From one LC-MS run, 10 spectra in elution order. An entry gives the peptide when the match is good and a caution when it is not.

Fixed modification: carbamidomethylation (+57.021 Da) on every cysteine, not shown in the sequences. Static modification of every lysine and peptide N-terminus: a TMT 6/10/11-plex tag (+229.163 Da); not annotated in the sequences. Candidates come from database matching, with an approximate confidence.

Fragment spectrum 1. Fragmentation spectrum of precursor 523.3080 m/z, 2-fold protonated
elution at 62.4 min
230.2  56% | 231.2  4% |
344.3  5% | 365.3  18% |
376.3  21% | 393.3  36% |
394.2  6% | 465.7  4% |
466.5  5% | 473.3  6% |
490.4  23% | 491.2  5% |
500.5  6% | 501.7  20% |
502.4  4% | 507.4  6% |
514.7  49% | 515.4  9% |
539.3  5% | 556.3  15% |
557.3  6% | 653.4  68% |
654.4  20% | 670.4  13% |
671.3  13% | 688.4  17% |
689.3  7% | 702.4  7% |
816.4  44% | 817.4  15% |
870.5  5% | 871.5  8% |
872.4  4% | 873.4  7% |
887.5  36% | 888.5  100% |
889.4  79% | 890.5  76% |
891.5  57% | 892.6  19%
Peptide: no confident match

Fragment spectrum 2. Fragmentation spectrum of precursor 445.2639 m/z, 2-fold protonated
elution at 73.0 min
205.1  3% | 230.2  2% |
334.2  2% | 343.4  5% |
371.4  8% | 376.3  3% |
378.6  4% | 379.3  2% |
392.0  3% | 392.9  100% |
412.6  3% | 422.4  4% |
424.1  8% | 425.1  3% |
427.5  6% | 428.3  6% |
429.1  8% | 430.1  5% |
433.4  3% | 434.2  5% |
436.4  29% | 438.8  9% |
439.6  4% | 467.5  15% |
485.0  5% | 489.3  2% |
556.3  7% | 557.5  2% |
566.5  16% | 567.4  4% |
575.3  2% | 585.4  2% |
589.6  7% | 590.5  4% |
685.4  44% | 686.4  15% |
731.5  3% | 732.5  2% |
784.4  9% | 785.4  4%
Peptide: no peptide assigned

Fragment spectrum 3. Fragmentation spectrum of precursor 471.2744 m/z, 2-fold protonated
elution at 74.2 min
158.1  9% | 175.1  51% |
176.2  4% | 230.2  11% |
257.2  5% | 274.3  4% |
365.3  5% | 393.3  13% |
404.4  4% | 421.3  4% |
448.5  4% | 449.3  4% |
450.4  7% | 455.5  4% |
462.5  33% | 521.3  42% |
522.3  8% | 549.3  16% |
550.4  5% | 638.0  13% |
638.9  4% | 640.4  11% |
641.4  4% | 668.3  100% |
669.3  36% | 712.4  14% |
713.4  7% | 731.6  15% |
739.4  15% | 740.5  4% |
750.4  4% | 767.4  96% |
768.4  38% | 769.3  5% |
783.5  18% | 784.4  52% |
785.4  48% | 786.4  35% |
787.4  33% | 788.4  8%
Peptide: none found

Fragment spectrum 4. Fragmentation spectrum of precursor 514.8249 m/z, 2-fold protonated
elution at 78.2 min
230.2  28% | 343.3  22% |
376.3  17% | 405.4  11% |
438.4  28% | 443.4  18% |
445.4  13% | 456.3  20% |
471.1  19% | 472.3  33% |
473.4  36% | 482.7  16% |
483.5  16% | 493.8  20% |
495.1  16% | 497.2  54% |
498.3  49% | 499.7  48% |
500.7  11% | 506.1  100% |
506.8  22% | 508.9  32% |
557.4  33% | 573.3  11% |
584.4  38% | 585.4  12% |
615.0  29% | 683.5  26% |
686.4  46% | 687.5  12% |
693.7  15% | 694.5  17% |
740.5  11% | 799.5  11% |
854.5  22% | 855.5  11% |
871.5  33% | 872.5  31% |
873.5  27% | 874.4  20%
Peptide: IIQVGNR (prob. 45%) / ILQVGNR (prob. 45%)
The sequence fits with Ile and with Leu.
Fragment matches under the best match: y4 (445.4), y5 (573.3), y6 (686.4), b1 (343.3), b2 (456.3), b3 (584.4), b4 (683.5), b5 (740.5), b6 (854.5), prec-H2O²⁺ (506.1), b3 isotope (585.4), y6 isotope (687.5), b6 isotope (855.5)

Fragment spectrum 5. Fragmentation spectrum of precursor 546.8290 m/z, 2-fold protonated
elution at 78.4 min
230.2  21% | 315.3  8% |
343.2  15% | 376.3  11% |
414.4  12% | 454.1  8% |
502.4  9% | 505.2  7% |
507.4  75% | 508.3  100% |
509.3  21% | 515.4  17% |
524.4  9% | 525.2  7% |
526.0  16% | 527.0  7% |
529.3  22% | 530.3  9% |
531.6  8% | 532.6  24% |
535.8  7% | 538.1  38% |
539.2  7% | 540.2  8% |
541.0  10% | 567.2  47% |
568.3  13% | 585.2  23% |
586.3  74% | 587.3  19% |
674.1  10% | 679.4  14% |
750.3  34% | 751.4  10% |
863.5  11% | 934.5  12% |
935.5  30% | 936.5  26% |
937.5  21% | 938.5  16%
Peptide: unassigned

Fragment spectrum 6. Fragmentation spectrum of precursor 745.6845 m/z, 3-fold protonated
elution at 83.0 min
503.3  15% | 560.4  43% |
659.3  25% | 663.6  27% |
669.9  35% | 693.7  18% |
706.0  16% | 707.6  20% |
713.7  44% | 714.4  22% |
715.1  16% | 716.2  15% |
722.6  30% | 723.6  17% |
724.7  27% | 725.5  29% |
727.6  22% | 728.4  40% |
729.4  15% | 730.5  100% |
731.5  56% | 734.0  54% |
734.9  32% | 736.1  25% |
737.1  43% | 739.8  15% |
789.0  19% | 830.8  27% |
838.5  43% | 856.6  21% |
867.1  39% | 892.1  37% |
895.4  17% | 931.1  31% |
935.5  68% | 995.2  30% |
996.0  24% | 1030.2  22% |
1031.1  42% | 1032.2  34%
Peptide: no confident match

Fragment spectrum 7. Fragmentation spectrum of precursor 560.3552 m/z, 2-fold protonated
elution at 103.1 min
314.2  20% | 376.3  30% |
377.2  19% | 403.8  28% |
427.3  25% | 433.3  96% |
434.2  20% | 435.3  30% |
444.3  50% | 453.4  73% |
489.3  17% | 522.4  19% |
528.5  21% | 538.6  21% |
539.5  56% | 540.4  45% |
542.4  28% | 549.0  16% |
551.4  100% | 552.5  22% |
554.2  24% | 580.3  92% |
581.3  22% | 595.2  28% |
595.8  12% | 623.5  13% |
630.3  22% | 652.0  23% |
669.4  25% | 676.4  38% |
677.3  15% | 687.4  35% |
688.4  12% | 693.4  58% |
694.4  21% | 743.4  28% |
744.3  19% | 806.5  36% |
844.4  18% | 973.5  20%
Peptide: not identified

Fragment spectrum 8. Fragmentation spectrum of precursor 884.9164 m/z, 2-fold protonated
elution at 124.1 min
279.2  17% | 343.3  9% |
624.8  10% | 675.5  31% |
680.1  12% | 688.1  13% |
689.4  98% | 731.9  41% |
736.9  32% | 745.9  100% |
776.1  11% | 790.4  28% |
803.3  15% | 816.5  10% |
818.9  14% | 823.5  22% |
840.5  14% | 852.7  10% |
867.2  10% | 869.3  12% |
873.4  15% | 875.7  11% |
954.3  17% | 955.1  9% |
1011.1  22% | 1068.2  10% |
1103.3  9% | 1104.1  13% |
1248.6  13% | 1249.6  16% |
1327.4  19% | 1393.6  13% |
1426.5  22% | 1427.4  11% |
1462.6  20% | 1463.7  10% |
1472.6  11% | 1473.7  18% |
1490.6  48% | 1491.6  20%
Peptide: unassigned

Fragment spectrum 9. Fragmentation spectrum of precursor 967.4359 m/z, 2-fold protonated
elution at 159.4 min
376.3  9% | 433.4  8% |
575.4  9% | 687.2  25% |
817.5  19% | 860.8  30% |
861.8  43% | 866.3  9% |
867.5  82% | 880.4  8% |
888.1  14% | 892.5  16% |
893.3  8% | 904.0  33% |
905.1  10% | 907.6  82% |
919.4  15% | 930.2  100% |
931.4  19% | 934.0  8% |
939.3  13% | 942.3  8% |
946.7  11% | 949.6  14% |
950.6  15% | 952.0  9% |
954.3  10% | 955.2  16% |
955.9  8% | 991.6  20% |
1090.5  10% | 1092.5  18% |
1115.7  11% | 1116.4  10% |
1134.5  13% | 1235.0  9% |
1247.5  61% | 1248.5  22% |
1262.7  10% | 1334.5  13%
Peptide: unknown

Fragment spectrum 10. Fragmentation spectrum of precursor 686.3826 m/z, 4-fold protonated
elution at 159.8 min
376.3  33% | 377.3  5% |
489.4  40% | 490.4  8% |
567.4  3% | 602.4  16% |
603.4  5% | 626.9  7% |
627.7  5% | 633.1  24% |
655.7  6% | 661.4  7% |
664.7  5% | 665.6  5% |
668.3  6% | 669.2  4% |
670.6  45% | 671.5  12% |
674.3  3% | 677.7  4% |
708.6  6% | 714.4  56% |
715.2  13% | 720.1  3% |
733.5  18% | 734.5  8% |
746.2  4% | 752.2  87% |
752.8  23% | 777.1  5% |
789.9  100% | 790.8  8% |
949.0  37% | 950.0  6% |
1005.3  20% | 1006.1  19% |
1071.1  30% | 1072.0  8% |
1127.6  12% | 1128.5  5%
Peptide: QMPFTEM[Oxidation]SEENITIKLK (prob. 20%) / QM[Oxidation]PFTEMSEENITIKLK (prob. 20%)
The peaks do not settle the modification site.
Fragment matches under the best match: y1 (376.3), y15³⁺ (752.2), b4 (733.5), b14²⁺ (949.0), y2 or b2 (489.4), b15²⁺ or y15²⁺ (1127.6), y1 isotope (377.3), b4 isotope (734.5)

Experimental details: The sample material stems from Homo sapiens. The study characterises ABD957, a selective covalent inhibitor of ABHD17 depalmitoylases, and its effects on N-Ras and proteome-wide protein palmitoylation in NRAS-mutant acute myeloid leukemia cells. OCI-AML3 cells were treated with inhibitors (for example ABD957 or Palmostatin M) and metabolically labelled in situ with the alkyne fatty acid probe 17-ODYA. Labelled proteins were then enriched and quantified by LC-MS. Recorded for this sample: strain: OCI-AML3; material: cells. The proteins underwent trypsin digestion. Peptide fragmentation: CID. Fragment tolerance: 0.5 m/z.